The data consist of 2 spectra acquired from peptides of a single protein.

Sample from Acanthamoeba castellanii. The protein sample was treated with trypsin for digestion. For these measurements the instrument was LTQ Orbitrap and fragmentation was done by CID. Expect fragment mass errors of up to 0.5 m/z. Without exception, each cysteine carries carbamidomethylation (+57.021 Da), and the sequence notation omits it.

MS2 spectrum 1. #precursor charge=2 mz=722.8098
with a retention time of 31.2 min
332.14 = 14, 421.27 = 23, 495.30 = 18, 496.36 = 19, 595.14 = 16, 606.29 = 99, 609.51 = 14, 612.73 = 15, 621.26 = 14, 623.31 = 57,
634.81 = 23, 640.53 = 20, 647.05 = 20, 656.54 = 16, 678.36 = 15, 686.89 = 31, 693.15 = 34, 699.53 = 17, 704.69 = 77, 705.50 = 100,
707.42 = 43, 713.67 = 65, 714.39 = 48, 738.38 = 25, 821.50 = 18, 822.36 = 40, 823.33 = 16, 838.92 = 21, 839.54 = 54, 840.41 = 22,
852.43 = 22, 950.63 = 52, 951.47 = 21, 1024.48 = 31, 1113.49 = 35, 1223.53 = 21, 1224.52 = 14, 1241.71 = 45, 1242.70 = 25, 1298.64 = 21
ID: YWAGQTDQYQGQ
Confidence in the match: very high, 99%
Competing matches: -
Marked peaks:
mz,ion
332.14,y3 or b2-H2O
421.27,b3
495.30,y4
606.29,b5
623.31,y5
707.42,b6
713.67,precursor-H2O++
738.38,y6
821.50,y7-H2O
822.36,b7
823.33,b7 isotope
839.54,y7
840.41,y7 isotope
1024.48,y9
1113.49,b9
1223.53,b10-H2O
1241.71,b10
1242.70,b10 isotope
1298.64,b11

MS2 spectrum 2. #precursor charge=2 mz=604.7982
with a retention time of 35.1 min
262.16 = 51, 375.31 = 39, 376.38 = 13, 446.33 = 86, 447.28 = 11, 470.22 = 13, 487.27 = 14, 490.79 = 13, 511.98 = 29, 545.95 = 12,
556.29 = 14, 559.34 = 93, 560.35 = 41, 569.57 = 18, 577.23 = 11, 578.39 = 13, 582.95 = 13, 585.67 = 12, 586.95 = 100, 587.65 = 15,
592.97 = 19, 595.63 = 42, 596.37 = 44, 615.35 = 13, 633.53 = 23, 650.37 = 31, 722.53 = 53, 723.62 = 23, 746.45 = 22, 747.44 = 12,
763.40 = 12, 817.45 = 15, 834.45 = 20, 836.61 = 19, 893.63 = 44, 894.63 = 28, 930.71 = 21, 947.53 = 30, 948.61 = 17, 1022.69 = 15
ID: ADEGNYLALSR
Confidence in the match: very high, 99%
Competing matches: -
Marked peaks:
mz,ion
262.16,y2
375.31,y3
376.38,y3 isotope
446.33,y4
447.28,y4 isotope
470.22,b5-NH3
487.27,b5
511.98,y9++
559.34,y5
560.35,y5 isotope
569.57,y10++
595.63,precursor-H2O++
650.37,b6
722.53,y6
723.62,y6 isotope
746.45,b7-NH3
747.44,b7-NH3 isotope
763.40,b7
817.45,b8-NH3
834.45,b8
836.61,y7
893.63,y8
894.63,y8 isotope
947.53,b9
948.61,b9 isotope
1022.69,y9

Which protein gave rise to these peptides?
Carboxylic ester hydrolase (ACA1_183640, L8H9L6).

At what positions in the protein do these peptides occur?
YWAGQTDQYQGQ (128-139), ADEGNYLALSR (326-336).

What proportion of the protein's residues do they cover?
They cover 4% of the protein, 23 of its 525 residues.